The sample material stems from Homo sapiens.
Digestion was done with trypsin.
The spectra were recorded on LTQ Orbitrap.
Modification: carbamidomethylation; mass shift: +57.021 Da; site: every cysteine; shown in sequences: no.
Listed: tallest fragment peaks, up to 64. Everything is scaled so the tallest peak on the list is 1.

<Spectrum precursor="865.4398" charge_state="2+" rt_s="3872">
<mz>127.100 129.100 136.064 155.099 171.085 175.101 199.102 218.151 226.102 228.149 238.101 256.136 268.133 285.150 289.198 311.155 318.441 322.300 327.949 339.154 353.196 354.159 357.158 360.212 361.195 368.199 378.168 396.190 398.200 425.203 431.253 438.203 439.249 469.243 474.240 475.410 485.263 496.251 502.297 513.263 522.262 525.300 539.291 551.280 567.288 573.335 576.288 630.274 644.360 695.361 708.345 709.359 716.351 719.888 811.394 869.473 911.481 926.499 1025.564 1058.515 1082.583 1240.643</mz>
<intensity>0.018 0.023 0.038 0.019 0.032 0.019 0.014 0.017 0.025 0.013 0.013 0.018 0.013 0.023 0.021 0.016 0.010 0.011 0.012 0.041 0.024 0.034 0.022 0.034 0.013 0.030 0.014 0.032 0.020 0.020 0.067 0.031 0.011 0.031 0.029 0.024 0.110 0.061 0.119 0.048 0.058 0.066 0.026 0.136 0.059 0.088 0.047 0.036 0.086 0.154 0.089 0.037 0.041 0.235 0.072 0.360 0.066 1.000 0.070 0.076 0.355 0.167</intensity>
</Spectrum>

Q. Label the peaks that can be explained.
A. 218.151 (y(2) +AK), 431.253 (y(5) +AAA), 502.297 (y(6) +A), 573.335 (y(7) +A), 644.360 (y(8) +A), 869.473 (y(10) +PQ), 926.499 (y(11) +G), 1025.564 (y(12) +V), 1082.583 (y(13) +G), 1240.643 (y(15) +GT), 719.888 (y(17)^2 +PT), 129.100 (y(1)-H2O), 485.263 (y(6)-NH3), 630.274 (b(7)-H2O), 513.263 (internal-PTGTGV)

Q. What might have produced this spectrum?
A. AGYPTGTGVGPQAAAAAAAK, confident

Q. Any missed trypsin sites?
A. No site was missed.